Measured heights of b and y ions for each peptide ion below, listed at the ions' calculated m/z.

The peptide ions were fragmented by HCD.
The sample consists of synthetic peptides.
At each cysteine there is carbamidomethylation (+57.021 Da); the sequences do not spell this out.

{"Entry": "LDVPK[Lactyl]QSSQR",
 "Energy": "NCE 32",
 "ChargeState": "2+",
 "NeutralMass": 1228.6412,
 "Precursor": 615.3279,
 "peaks": [
  {"x": 175.119, "y": 0.05, "ann": "y1"},
  {"x": 229.118, "y": 0.33, "ann": "b2"},
  {"x": 303.154, "y": 0.01, "ann": "y5++"},
  {"x": 303.178, "y": 0.01, "ann": "y2"},
  {"x": 328.187, "y": 0.04, "ann": "b3"},
  {"x": 390.210, "y": 0.03, "ann": "y3"},
  {"x": 403.212, "y": 0.03, "ann": "y6++"},
  {"x": 420.727, "y": 0.01, "ann": "b7++"},
  {"x": 425.239, "y": 0.01, "ann": "b4"},
  {"x": 451.738, "y": 1.00, "ann": "y7++"},
  {"x": 477.242, "y": 0.10, "ann": "y4"},
  {"x": 501.272, "y": 0.14, "ann": "y8++"},
  {"x": 558.786, "y": 0.01, "ann": "y9++"},
  {"x": 605.300, "y": 0.16, "ann": "y5"},
  {"x": 625.356, "y": 0.01, "ann": "b5"},
  {"x": 753.414, "y": 0.01, "ann": "b6"},
  {"x": 805.416, "y": 0.09, "ann": "y6"},
  {"x": 902.469, "y": 0.73, "ann": "y7"},
  {"x": 927.478, "y": 0.01, "ann": "b8"},
  {"x": 1001.537, "y": 0.05, "ann": "y8"},
  {"x": 1116.564, "y": 0.03, "ann": "y9"}
]}

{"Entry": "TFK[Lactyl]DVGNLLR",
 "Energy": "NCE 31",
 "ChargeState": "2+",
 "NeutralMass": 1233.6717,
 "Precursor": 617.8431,
 "peaks": [
  {"x": 175.119, "y": 0.26, "ann": "y1"},
  {"x": 249.123, "y": 0.21, "ann": "b2"},
  {"x": 288.203, "y": 0.09, "ann": "y2"},
  {"x": 401.287, "y": 0.06, "ann": "y3"},
  {"x": 417.703, "y": 0.01, "ann": "b7++"},
  {"x": 449.239, "y": 0.16, "ann": "b3"},
  {"x": 493.785, "y": 0.19, "ann": "y8++"},
  {"x": 515.330, "y": 0.06, "ann": "y4"},
  {"x": 564.266, "y": 0.09, "ann": "b4"},
  {"x": 567.319, "y": 0.06, "ann": "y9++"},
  {"x": 572.352, "y": 0.59, "ann": "y5"},
  {"x": 663.335, "y": 0.02, "ann": "b5"},
  {"x": 671.420, "y": 0.53, "ann": "y6"},
  {"x": 786.447, "y": 1.00, "ann": "y7"},
  {"x": 834.399, "y": 0.01, "ann": "b7"},
  {"x": 947.483, "y": 0.01, "ann": "b8"},
  {"x": 986.563, "y": 0.86, "ann": "y8"},
  {"x": 1060.567, "y": 0.01, "ann": "b9"},
  {"x": 1133.631, "y": 0.04, "ann": "y9"}
]}

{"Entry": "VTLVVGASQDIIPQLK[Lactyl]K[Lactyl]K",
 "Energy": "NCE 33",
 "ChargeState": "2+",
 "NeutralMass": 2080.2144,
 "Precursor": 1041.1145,
 "peaks": [
  {"x": 147.113, "y": 0.03, "ann": "y1"},
  {"x": 201.123, "y": 0.06, "ann": "b2"},
  {"x": 314.207, "y": 0.21, "ann": "b3"},
  {"x": 347.229, "y": 0.09, "ann": "y2"},
  {"x": 413.276, "y": 0.19, "ann": "b4"},
  {"x": 512.344, "y": 0.04, "ann": "b5"},
  {"x": 547.345, "y": 0.12, "ann": "y3"},
  {"x": 569.366, "y": 0.01, "ann": "b6"},
  {"x": 640.403, "y": 0.03, "ann": "b7"},
  {"x": 660.429, "y": 0.09, "ann": "y4"},
  {"x": 788.488, "y": 0.02, "ann": "y5"},
  {"x": 885.540, "y": 1.00, "ann": "y6"},
  {"x": 970.520, "y": 0.04, "ann": "b10"},
  {"x": 998.624, "y": 0.13, "ann": "y7"},
  {"x": 1111.708, "y": 0.06, "ann": "y8"},
  {"x": 1226.735, "y": 0.07, "ann": "y9"},
  {"x": 1354.794, "y": 0.03, "ann": "y10"},
  {"x": 1441.826, "y": 0.09, "ann": "y11"},
  {"x": 1512.863, "y": 0.03, "ann": "y12"},
  {"x": 1569.885, "y": 0.11, "ann": "y13"},
  {"x": 1668.953, "y": 0.05, "ann": "y14"}
]}

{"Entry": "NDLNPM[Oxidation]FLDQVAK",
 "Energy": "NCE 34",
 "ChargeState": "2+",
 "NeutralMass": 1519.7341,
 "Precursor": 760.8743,
 "peaks": [
  {"x": 147.113, "y": 0.20, "ann": "y1"},
  {"x": 218.150, "y": 0.23, "ann": "y2"},
  {"x": 230.077, "y": 1.00, "ann": "b2"},
  {"x": 317.218, "y": 0.07, "ann": "y3"},
  {"x": 343.161, "y": 0.85, "ann": "b3"},
  {"x": 445.277, "y": 0.19, "ann": "y4"},
  {"x": 457.204, "y": 0.07, "ann": "b4"},
  {"x": 484.250, "y": 0.02, "ann": "y8++"},
  {"x": 532.776, "y": 0.48, "ann": "y9++"},
  {"x": 560.304, "y": 0.25, "ann": "y5"},
  {"x": 673.388, "y": 0.16, "ann": "y6"},
  {"x": 820.456, "y": 0.32, "ann": "y7"},
  {"x": 961.445, "y": 0.05, "ann": "b8"},
  {"x": 967.492, "y": 0.10, "ann": "y8"},
  {"x": 1064.544, "y": 0.82, "ann": "y9"},
  {"x": 1178.587, "y": 0.16, "ann": "y10"},
  {"x": 1291.672, "y": 0.03, "ann": "y11"}
]}

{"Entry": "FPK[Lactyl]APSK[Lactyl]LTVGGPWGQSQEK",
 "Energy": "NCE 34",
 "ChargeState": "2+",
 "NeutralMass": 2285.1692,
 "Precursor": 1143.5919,
 "peaks": [
  {"x": 147.113, "y": 0.06, "ann": "y1"},
  {"x": 245.128, "y": 0.07, "ann": "b2"},
  {"x": 276.155, "y": 0.07, "ann": "y2"},
  {"x": 404.214, "y": 0.04, "ann": "y3"},
  {"x": 445.245, "y": 1.00, "ann": "b3"},
  {"x": 491.246, "y": 0.27, "ann": "y4"},
  {"x": 516.282, "y": 0.52, "ann": "b4"},
  {"x": 613.334, "y": 0.03, "ann": "b5"},
  {"x": 619.305, "y": 0.06, "ann": "y5"},
  {"x": 637.312, "y": 0.02, "ann": "y12++"},
  {"x": 676.326, "y": 0.25, "ann": "y6"},
  {"x": 862.405, "y": 0.04, "ann": "y7"},
  {"x": 885.955, "y": 0.02, "ann": "y16++"},
  {"x": 900.483, "y": 0.03, "ann": "b7"},
  {"x": 959.458, "y": 0.21, "ann": "y8"},
  {"x": 1016.480, "y": 0.24, "ann": "y9"},
  {"x": 1070.058, "y": 0.04, "ann": "y19++"},
  {"x": 1070.539, "y": 0.04, "ann": "b19++"},
  {"x": 1073.501, "y": 0.69, "ann": "y10"},
  {"x": 1172.569, "y": 0.21, "ann": "y11"},
  {"x": 1213.683, "y": 0.02, "ann": "b10"},
  {"x": 1273.617, "y": 0.30, "ann": "y12"},
  {"x": 1386.701, "y": 0.17, "ann": "y13"},
  {"x": 1586.817, "y": 0.05, "ann": "y14"},
  {"x": 1673.849, "y": 0.04, "ann": "y15"},
  {"x": 1770.902, "y": 0.33, "ann": "y16"},
  {"x": 1841.939, "y": 0.07, "ann": "y17"}
]}

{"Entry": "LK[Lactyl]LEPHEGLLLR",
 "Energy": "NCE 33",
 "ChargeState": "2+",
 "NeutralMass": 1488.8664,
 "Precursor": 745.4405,
 "peaks": [
  {"x": 175.119, "y": 0.11, "ann": "y1"},
  {"x": 288.203, "y": 0.02, "ann": "y2"},
  {"x": 314.207, "y": 0.53, "ann": "b2"},
  {"x": 401.287, "y": 0.03, "ann": "y3"},
  {"x": 419.251, "y": 0.08, "ann": "y7++"},
  {"x": 427.292, "y": 0.17, "ann": "b3"},
  {"x": 467.777, "y": 0.19, "ann": "y8++"},
  {"x": 514.371, "y": 0.01, "ann": "y4"},
  {"x": 532.298, "y": 0.01, "ann": "y9++"},
  {"x": 556.334, "y": 0.04, "ann": "b4"},
  {"x": 571.393, "y": 0.14, "ann": "y5"},
  {"x": 588.840, "y": 0.02, "ann": "y10++"},
  {"x": 688.898, "y": 0.09, "ann": "y11++"},
  {"x": 700.435, "y": 0.10, "ann": "y6"},
  {"x": 837.494, "y": 0.07, "ann": "y7"},
  {"x": 919.488, "y": 0.01, "ann": "b7"},
  {"x": 934.547, "y": 1.00, "ann": "y8"},
  {"x": 976.510, "y": 0.01, "ann": "b8"},
  {"x": 1063.589, "y": 0.29, "ann": "y9"},
  {"x": 1089.594, "y": 0.01, "ann": "b9"},
  {"x": 1176.674, "y": 0.45, "ann": "y10"},
  {"x": 1202.678, "y": 0.02, "ann": "b10"},
  {"x": 1315.762, "y": 0.01, "ann": "b11"},
  {"x": 1376.790, "y": 0.02, "ann": "y11"}
]}

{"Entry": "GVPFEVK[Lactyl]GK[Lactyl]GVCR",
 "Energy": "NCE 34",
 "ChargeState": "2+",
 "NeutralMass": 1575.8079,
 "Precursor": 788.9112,
 "peaks": [
  {"x": 157.097, "y": 0.24, "ann": "b2"},
  {"x": 175.119, "y": 0.94, "ann": "y1"},
  {"x": 254.150, "y": 0.26, "ann": "b3"},
  {"x": 374.692, "y": 0.28, "ann": "y6++"},
  {"x": 401.218, "y": 0.05, "ann": "b4"},
  {"x": 491.239, "y": 0.35, "ann": "y4"},
  {"x": 530.261, "y": 0.41, "ann": "b5"},
  {"x": 629.329, "y": 0.15, "ann": "b6"},
  {"x": 701.855, "y": 0.72, "ann": "b12++"},
  {"x": 748.377, "y": 1.00, "ann": "y6"},
  {"x": 829.445, "y": 0.07, "ann": "b7"},
  {"x": 886.467, "y": 0.13, "ann": "b8"},
  {"x": 1086.583, "y": 0.13, "ann": "b9"}
]}